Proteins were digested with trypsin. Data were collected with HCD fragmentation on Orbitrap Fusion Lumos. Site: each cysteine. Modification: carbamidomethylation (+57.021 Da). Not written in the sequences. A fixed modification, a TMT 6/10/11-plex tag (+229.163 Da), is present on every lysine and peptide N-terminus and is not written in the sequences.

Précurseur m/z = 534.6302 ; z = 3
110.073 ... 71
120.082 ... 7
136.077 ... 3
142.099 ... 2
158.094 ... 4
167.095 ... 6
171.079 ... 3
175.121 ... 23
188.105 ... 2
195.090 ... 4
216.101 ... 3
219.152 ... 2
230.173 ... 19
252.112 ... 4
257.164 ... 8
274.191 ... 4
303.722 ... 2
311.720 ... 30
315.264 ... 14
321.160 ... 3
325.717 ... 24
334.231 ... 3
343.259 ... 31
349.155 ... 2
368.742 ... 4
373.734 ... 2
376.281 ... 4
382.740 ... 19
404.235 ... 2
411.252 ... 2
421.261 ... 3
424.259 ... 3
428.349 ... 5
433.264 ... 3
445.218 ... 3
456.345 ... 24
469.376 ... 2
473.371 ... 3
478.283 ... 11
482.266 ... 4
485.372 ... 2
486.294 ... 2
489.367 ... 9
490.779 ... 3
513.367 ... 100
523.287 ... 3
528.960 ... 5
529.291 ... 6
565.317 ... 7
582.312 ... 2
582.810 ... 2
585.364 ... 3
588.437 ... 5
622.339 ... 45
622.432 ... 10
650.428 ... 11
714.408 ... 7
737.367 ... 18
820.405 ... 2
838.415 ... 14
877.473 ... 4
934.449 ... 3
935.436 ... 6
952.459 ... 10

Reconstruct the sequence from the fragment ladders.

The neutral mass of the precursor (m/z 534.6302, 3+) is 1600.869 Da.

y ladder (C-terminus first), start = water + proton (19.018):
y1 175.121: +156.103 = R
y2 274.191: +99.070 = V
y3 421.261: +147.070 = F
y4 478.283: +57.022 = G
y5 565.317: +87.034 = S
y6 622.339: +57.022 = G
y7 737.367: +115.028 = D
y8 838.415: +101.048 = T
y9 952.459: +114.044 = N
Step from the final y ion to the whole peptide (MH+): 649.42 = a gap of unknown composition

Starting from a proton (1.007), the b series reads from the N-terminus:
b1 343.259: +342.252 = L/I with the terminal +229.16
b2 456.345: +113.086 = L/I
b3 513.367: +57.022 = G
b4 650.428: +137.061 = H

With a calculated mass of 1600.852 Da, LIGHNTDGSGFVR is the matched peptide. The ladders do not distinguish L from I.

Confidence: 0.99
Annotated peaks:
b(3)	513.367
imm(H)	110.073
y(6)	622.339
b(1)	343.259
b(4) 2+	325.717
b(2)	456.345
y(1)	175.121
cleaved tag	230.173
b(5) 2+	382.740
y(7)	737.367
y(8)	838.415
a(1)	315.264
b(4)	650.428
y(4)	478.283
y(9)	952.459
a(4)	622.432
y(2)-NH3	257.164
y(5)	565.317
imm(F)	120.082
y(9)-NH3	935.436
precursor-NH3 3+ iso1	529.291
int. GH-CO	167.095
a(2)	428.349
precursor-NH3 3+	528.960
y(1)-NH3	158.094
b(7)-NH3 2+	482.266
int. HN	252.112
y(2)	274.191
int. GH	195.090
b(6) 2+	433.264
y(3)	421.261
b(7) 2+	490.779
b(6)-H2O 2+	424.259
int. NT	216.101
y(9)-H2O	934.449
int. NT-CO	188.105
b(5)-H2O 2+	373.734
b(10)-H2O 2+ iso1	582.810
int. GSGF	349.155
y(8)-H2O	820.405
a(3)	485.372
y(3)-NH3	404.235
b(10)-H2O 2+	582.312
Probable second peptide in the scan: QAGVEYHVLK [z=3] - y(1) 376.281, b(3) 486.294, y(2) 489.367, b(4) 585.364, y(3) 588.437, b(5) 714.408, b(6) 877.473